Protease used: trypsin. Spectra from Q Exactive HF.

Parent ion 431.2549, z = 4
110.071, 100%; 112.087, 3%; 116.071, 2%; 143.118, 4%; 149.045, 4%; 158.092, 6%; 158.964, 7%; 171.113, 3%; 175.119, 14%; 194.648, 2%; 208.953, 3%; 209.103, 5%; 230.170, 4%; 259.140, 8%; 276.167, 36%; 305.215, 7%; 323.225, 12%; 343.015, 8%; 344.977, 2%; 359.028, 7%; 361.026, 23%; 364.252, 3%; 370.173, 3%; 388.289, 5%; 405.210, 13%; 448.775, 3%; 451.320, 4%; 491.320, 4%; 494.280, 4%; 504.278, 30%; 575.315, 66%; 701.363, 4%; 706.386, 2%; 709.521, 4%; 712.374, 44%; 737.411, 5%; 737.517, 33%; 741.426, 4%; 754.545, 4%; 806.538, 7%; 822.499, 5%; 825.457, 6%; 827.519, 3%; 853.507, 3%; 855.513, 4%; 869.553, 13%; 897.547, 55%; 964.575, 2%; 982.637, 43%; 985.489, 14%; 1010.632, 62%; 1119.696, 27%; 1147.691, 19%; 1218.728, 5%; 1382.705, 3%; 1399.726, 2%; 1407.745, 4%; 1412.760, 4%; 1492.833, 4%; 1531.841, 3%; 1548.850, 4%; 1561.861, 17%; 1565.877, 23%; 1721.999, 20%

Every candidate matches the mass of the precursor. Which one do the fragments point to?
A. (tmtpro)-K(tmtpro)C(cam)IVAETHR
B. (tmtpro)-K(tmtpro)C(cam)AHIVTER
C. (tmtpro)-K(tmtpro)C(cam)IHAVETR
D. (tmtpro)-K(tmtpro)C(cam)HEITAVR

Pick C, (tmtpro)-K(tmtpro)C(cam)IHAVETR. The b and y ions that match come to 7 for A, 8 for B, 13 for C and 5 for D.

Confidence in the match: 99%
Peak annotations: imm(H) at 110.071; imm(R-NH3) at 112.087; int(AV-CO) at 143.118; y1-NH3 at 158.092; int(AV) at 171.113; y1 at 175.119; int(HA) at 209.103; y2-NH3 at 259.140; y2 at 276.167; tag ion at 305.215; y3 at 405.210; y4 at 504.278; y5 at 575.315; a1 at 709.521; y6 at 712.374; b1 at 737.517; y7 at 825.457; a2 at 869.553; b2 at 897.547; a3 at 982.637; y8 at 985.489; b3 at 1010.632; a4 at 1119.696; b4 at 1147.691; b5 at 1218.728; parent at 1721.999